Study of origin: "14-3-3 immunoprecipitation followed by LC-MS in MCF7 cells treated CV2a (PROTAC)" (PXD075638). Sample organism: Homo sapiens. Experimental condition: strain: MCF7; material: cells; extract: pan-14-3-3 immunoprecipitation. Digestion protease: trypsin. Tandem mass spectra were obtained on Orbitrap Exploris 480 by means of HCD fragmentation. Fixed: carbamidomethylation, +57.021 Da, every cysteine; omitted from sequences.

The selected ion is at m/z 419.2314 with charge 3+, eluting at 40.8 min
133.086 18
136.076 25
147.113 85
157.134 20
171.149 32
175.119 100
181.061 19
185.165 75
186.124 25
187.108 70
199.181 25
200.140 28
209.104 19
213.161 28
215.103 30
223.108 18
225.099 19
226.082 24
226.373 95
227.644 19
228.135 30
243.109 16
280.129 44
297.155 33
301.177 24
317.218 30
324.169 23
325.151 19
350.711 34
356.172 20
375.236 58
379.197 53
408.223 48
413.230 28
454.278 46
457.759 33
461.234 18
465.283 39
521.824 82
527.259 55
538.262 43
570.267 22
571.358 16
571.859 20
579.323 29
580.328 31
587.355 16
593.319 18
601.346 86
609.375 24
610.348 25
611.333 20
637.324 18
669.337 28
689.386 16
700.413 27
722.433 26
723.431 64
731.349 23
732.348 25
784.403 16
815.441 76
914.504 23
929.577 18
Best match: QNVVDVFHAVK
Match confidence: very high, 99%
Elemental formula: C57H90N16O16; Theoretical neutral mass: 1254.6721 Da; Error: +0.2 ppm; Backbone bonds with an ion: 8 of 10; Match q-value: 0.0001; Source protein: Receptor-type tyrosine-protein phosphatase kappa (PTPRK, Q15262); Protein's organism: Homo sapiens; Neutral mass: 1254.672 Da; Residues whose order the peaks leave open: Q1-N2, A9-V10
Matched peaks:
133.086 18 ?
136.076 25 ?
147.113 85 y1
157.134 20 ?
171.149 32 ?
175.119 100 ?
181.061 19 ?
185.165 75 ?
186.124 25 ?
187.108 70 ?
199.181 25 ?
200.140 28 ?
209.104 19 ?
213.161 28 ?
215.103 30 ?
223.108 18 ?
225.099 19 b2-H2O
226.082 24 b2-NH3
226.373 95 ?
227.644 19 y4++
228.135 30 ?
243.109 16 b2
280.129 44 ?
297.155 33 ?
301.177 24 y5++
317.218 30 y3
324.169 23 b3-H2O
325.151 19 b3-NH3
350.711 34 y6++
356.172 20 FHA internal
375.236 58 ?
379.197 53 ?
408.223 48 y7++
413.230 28 prec-H2O+++
454.278 46 y4
457.759 33 y8++
461.234 18 b8-H2O++
465.283 39 ?
521.824 82 ?
527.259 55 ?
538.262 43 b5-H2O
570.267 22 ?
571.358 16 ?
571.859 20 ?
579.323 29 ?
580.328 31 ?
587.355 16 ?
593.319 18 ?
601.346 86 y5
609.375 24 ?
610.348 25 ?
611.333 20 ?
637.324 18 ?
669.337 28 ?
689.386 16 ?
700.413 27 y6
722.433 26 ?
723.431 64 ?
731.349 23 ?
732.348 25 ?
784.403 16 b7-H2O
815.441 76 y7
914.504 23 y8
929.577 18 ?
Looks chimeric with: RPTGDFGFSLR [z=3] - 175.119 (y1) | 375.236 (y3) | 527.259 (b5) | 579.323 (y5) | 731.349 (b7)